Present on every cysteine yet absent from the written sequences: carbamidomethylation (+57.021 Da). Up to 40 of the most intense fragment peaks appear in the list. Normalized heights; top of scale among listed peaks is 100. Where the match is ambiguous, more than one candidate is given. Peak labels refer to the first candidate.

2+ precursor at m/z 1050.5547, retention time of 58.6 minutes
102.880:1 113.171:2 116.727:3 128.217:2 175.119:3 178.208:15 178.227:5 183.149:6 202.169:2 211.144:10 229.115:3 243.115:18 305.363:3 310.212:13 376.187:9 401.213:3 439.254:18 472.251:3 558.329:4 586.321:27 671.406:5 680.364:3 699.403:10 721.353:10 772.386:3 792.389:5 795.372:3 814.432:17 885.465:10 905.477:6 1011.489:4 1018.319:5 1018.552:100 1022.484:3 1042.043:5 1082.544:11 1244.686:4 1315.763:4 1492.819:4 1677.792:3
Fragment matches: 175.12 [y1], 401.21 [y3], 472.25 [y4], 680.36 [y6], 1011.49 [y9], 1082.54 [y10], 1492.82 [y14], 721.35 [b6], 792.39 [b7], 905.48 [b8], 1018.55 [b9], 1042.04 [precursor-17^2+]
Candidates, best first:
  PPYSYIALIAM(ox)AIAHAPER [secure, 99%]
Modifications: oxidation on M11
Chemical formula: C97H150N24O26S
Calculated mass: 2099.0874 Da
Error: +3.6 ppm
Matched intensity: 43%
Cleavages seen: 10 of 18

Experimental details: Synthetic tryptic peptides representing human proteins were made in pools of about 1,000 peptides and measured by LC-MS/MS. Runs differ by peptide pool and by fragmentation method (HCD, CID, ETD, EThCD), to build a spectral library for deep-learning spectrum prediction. Sample details: run type: standard; material: synthetic tryptic peptide pool. The peptide ions were fragmented by HCD; the mass spectrometer was Orbitrap Fusion ETD. Source: synthetic peptides.